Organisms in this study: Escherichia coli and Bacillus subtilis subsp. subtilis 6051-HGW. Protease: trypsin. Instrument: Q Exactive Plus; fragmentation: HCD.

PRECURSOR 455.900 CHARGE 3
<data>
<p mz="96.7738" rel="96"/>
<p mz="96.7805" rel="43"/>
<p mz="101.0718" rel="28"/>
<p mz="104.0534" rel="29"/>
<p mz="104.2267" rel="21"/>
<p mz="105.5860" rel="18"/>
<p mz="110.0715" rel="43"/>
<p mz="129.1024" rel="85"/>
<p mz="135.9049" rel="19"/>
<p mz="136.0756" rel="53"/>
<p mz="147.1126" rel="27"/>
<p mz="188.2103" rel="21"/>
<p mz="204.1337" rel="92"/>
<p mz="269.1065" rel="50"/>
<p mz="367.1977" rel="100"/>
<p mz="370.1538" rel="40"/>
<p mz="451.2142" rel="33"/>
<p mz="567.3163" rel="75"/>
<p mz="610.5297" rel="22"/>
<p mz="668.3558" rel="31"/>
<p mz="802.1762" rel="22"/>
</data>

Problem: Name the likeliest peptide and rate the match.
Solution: MHTVTQTSLYGK
Match probability: 0.99

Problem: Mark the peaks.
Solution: Imm-Q (101.0718) | Imm-M (104.0534) | Imm-H (110.0715) | y(1)-H2O (129.1024) | Imm-Y (136.0756) | y(1) (147.1126) | y(2) (204.1337) | b(2) (269.1065) | y(3) (367.1977) | b(3) (370.1538) | b(4)-H2O (451.2142) | y(5) (567.3163) | y(6) (668.3558)

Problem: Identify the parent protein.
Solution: Ornithine carbamoyltransferase (argF, P18186, Bacillus subtilis), residues 1 to 12.

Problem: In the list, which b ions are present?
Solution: b2 and b3.